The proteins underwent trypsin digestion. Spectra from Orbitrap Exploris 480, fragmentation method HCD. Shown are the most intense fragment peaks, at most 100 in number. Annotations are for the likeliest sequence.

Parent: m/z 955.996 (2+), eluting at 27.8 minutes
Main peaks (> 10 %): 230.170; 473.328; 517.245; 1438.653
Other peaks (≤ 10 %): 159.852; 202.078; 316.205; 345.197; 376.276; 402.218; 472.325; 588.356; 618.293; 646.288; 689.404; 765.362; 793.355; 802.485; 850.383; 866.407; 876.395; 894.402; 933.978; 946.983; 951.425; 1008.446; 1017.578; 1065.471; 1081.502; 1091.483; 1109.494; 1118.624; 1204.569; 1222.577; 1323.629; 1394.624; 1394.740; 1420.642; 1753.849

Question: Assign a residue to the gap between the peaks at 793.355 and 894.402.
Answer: The spacing comes out at 101.047. That corresponds to threonine (T), residue mass 101.048.

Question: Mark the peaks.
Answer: 230.170 tag ion | 345.197 b1 | 376.276 y1 | 402.218 b2 | 473.328 y2 | 517.245 b3 | 588.356 y3 | 618.293 a4 | 646.288 b4 | 689.404 y4 | 765.362 a5 | 793.355 b5 | 802.485 y5 | 866.407 a6 | 876.395 b6-H2O | 894.402 b6 | 946.983 prec-H2O^2 | 951.425 b7 | 1008.446 b8 | 1017.578 y8 | 1081.502 a9 | 1091.483 b9-H2O | 1109.494 b9 | 1118.624 y9 | 1204.569 b10-H2O | 1222.577 b10 | 1323.629 b11 | 1394.740 y11 | 1420.642 b12-H2O | 1438.653 b12

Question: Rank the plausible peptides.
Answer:
1. [+229.1629]-DGDEFTGGTITDPK[+229.1629] (prob. 0.99)

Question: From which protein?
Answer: DUF2147 domain-containing protein (EU348_05515, A0A411DJY4, Chryseobacterium indologenes), residues 89 to 102 (other genes whose proteins hold it: 4).